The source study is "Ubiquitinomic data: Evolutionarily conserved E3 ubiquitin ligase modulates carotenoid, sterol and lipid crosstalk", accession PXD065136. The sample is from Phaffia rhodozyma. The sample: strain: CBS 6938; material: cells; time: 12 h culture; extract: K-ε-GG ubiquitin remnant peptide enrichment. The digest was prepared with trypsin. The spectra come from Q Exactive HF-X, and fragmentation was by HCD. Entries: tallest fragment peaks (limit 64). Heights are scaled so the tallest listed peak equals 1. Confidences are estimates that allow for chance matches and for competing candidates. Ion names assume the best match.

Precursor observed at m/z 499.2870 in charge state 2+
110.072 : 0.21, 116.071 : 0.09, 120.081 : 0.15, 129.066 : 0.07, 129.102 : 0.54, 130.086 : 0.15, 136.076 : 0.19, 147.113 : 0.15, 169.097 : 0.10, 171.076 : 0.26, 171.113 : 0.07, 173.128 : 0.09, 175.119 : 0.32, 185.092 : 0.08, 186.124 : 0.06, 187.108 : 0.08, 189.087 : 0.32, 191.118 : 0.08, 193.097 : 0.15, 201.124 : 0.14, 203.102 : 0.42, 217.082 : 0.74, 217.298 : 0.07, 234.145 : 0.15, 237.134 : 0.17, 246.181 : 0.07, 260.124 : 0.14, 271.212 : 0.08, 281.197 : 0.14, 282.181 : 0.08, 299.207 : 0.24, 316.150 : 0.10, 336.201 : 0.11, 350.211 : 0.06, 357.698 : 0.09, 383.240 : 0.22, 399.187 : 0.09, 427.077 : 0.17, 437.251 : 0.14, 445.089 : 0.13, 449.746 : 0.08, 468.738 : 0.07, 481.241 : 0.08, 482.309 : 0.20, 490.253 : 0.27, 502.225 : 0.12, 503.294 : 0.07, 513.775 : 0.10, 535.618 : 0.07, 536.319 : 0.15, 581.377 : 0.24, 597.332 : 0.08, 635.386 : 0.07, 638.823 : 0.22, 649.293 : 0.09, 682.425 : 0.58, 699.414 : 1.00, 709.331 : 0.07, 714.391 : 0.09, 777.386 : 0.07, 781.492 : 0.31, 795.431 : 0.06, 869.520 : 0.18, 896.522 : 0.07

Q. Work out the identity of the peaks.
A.
- y1+ +K, 147.113
- y2+ +V, 246.181
- y3+ +H, 383.240
- y4+ +V, 482.309
- y5+ +V, 581.377
- y6+ +T, 682.425
- y7+ +V, 781.492
- y8+ +D, 896.522
- b2+ +TD, 217.082
- b3+ +V, 316.150
- y1-H2O+, 129.102
- y1-NH3+, 130.086
- b4-H2O+, 399.187
- a2+, 189.087
- internal VVH, 336.201
- internal TVVH, 437.251
- immonium H, 110.072

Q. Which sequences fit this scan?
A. TDVTVVHVK - confident

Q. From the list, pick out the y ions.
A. y1, y2, y3, y4, y5, y6, y7 and y8.

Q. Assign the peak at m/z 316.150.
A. m/z 316.150 is assigned as b3+, that is, the first 3 residues (TDV), charge 1+.

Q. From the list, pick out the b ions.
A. b2 and b3.

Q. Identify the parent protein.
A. Predicted panthothenate kinase/uridine kinase-related protein (A0A0F7SJK7), residues 168 to 176.